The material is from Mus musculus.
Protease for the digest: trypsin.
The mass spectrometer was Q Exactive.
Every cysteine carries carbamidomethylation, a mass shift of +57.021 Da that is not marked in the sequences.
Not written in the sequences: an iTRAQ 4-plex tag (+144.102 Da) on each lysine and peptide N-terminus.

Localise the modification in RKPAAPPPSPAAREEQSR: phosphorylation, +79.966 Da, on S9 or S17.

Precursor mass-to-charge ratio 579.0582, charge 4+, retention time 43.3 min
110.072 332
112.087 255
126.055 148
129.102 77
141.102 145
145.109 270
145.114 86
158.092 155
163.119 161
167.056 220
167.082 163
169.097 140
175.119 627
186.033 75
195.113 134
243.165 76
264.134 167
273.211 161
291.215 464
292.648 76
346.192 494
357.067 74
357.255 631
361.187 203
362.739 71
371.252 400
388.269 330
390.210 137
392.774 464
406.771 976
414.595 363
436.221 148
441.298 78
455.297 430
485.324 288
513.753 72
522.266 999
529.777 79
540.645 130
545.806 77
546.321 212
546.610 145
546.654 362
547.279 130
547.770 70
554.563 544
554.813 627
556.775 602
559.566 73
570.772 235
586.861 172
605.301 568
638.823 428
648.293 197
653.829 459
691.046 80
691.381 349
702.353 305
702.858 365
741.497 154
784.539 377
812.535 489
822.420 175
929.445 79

The residue carrying it is S9: RKPAAPPPS(+79.97)PAAREEQSR. The fragment evidence, y3 at 390.210, y9(2+) at 522.266 and y5 at 648.293, agrees with S9 but not with S17.

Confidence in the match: almost certain
Labelled peaks:
y9(2+): 522.266
b5(2+): 406.771
precursor-98(4+) isotope: 554.813
y1: 175.119
y10-98(2+): 556.775
y11-98(2+): 605.301
precursor-98(4+): 554.563
b5: 812.535
y12-98(2+): 653.829
b6(2+): 455.297
b4(2+): 371.252
a5: 784.539
y13-98(2+) isotope: 702.858
y13-98(2+): 702.353
whole tag: 145.109
immonium R-17: 112.087
y5: 648.293
b9-98(2+): 586.861
y1-17: 158.092
b4: 741.497
int. PA-28: 141.102
int. PA: 169.097
y3: 390.210
int. PP: 195.113
y8-17: 929.445
y9-17(2+): 513.753
b4-17(2+): 362.739